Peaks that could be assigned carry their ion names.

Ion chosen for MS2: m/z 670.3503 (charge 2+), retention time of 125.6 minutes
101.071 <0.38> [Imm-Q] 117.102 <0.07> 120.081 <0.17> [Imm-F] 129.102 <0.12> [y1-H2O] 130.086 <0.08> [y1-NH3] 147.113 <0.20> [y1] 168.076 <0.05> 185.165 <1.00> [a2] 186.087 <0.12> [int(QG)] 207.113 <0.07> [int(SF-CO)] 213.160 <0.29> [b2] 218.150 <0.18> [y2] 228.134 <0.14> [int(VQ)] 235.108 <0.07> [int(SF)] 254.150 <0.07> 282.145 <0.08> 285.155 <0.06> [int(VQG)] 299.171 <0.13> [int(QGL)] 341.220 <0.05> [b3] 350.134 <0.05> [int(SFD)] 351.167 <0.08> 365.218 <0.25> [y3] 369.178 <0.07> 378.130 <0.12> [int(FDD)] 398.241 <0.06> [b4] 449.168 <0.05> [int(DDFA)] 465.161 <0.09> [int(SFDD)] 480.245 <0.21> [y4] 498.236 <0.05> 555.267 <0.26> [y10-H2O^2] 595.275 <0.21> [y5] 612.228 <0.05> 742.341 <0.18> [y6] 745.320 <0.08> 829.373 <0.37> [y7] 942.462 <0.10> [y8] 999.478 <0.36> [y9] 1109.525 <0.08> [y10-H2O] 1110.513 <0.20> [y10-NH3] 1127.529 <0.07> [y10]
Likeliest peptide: IVQGLSFDDFAK
How sure: confident
Modifications: none
Chemical formula: C62H94N14O19
Monoisotopic mass: 1338.6820 Da
Mass error: +3.0 ppm
Share of listed intensity explained: 90%
Protein match: Malate dehydrogenase, cytoplasmic (mdh-1, Q9UAV5)
Taxon: Caenorhabditis elegans
Order taken from the database: I1-V2

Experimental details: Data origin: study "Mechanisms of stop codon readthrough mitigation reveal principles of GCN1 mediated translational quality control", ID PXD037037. Species listed for the study: Caenorhabditis elegans and Homo sapiens. The proteins were cleaved with trypsin. Setup: Q Exactive HF, HCD.